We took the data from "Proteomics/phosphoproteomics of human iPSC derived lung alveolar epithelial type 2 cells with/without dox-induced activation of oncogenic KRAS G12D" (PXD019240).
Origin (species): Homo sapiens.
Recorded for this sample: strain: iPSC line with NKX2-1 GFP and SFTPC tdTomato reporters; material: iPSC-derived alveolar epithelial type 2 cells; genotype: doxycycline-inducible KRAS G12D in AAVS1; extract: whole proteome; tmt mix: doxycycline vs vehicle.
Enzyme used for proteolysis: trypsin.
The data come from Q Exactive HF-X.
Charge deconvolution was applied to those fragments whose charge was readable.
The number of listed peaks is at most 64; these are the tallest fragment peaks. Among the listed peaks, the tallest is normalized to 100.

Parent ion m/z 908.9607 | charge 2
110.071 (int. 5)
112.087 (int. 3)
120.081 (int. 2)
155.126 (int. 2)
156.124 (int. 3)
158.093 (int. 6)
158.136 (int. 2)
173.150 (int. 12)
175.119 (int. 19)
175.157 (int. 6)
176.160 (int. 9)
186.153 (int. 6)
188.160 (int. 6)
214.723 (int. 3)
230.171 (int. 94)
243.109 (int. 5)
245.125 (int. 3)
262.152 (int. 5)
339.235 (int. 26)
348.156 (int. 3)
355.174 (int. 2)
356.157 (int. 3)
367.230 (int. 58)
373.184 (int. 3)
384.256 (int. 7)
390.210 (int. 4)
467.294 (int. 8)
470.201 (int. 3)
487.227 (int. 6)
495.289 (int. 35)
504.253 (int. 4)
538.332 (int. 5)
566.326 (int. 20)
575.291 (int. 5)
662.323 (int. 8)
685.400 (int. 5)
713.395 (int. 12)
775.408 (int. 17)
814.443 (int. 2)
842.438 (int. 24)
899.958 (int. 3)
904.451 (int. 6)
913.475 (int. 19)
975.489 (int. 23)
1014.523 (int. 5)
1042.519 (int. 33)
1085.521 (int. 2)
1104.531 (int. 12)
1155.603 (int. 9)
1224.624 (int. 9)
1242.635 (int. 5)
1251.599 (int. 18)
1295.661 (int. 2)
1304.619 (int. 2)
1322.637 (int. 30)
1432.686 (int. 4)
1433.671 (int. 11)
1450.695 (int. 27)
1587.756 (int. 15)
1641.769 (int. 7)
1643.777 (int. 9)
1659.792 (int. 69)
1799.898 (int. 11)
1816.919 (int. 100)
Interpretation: (tmt)-HQAFEAELSANQSR
Est. probability: 99%
Other candidates: n/a
Modified residues: a TMT 6/10/11-plex tag on the N-terminus; Formula: C74[13C]4H122N23[15N]O26; Precursor error: +0.1 ppm; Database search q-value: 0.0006; Organism: Homo sapiens; Observed mass: 1815.907 Da; Order not shown by the fragments: none
Peaks accounted for:
110.07	immonium H
112.09	immonium R-NH3
120.08	immonium F
158.09	y1-NH3
175.12	y1
230.17	intact tag
243.11	internal NQ
245.13	y2-NH3
262.15	y2
339.24	a1
348.16	internal AFE
367.23	b1
373.18	y3-NH3
390.21	y3
467.29	a2
487.23	y4-NH3
495.29	b2
504.25	y4
538.33	a3
566.33	b3
575.29	y5
662.32	y6
685.40	a4
713.40	b4
775.41	y7
814.44	a5
842.44	b5
899.96	p-H2O²⁺
904.45	y8
913.48	b6
975.49	y9
1014.52	a7
1042.52	b7
1104.53	y10
1155.60	b8
1224.62	b9-H2O
1242.64	b9
1251.60	y11
1295.66	b10-H2O
1304.62	y12-H2O
1322.64	y12
1432.69	y13-H2O
1433.67	y13-NH3
1450.70	y13
1816.92	p